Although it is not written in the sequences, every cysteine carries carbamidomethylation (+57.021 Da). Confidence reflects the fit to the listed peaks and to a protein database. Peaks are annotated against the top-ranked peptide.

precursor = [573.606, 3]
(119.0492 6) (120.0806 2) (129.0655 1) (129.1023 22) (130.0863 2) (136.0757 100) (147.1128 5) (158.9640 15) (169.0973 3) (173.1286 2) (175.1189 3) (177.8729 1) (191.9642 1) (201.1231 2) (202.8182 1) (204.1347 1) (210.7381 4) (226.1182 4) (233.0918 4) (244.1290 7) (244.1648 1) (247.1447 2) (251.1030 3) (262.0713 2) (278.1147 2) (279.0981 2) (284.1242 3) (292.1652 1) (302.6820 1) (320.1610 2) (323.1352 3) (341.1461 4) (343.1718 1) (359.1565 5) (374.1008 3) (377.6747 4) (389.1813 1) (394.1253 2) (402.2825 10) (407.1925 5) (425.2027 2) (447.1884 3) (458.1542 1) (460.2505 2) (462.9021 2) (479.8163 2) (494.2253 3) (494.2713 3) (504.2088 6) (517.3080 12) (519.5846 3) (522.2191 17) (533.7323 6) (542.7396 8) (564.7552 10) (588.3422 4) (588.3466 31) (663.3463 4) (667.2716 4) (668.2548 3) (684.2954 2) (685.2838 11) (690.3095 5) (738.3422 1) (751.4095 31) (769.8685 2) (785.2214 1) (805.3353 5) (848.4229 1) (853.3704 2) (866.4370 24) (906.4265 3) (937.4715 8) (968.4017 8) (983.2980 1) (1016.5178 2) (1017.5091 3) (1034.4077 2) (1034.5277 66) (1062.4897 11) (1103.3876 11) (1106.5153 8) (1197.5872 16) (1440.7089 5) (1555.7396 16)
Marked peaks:
136.0757 → imm. Y
1034.5277 → y9
751.4095 → y6
588.3466 → y5
866.4370 → y7
129.1023 → y1-H2O
522.2191 → b4
1197.5872 → y10
1555.7396 → y13
517.3080 → y4
685.2838 → b5
402.2825 → y3
968.4017 → b8
937.4715 → y8
244.1290 → DK internal
504.2088 → b4-H2O
1440.7089 → y12
147.1128 → y1
359.1565 → N[Deamidated]DK internal
407.1925 → DKY internal
667.2716 → b5-H2O
663.3463 → y11^2
284.1242 → PAD internal
251.1030 → a2
494.2253 → a4
1017.5091 → y9-NH3
447.1884 → YPAD internal
169.0973 → PA internal
668.2548 → b5-NH3
279.0981 → b2
130.0863 → y1-NH3
1016.5178 → y9-H2O
262.0713 → b2-NH3
394.1253 → b3
853.3704 → b7
848.4229 → y7-H2O
292.1652 → KY internal
343.1718 → ADR internal
Rank 1: YN[Deamidated]DKYPADYADRVK (95%)
PTMs: deamidation on N2 | Elemental formula: C77H111N19O26 | Calculated mass: 1717.7948 Da | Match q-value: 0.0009 | Residues the ladder does not order: R12-V13

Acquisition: Sample from Nitrososphaera viennensis EN76. The sample: strain: EN76; material: membrane fraction; medium: freshwater medium with ammonium chloride and pyruvate; setting: continuous bioreactor culture; extract: n-dodecyl-beta-D-maltoside solubilised membrane proteins, gel bands. The digesting enzyme was trypsin. Data were collected on Q Exactive HF. These are deconvoluted peaks, so an ion of higher charge, the precursor included, can appear at its 1+ m/z.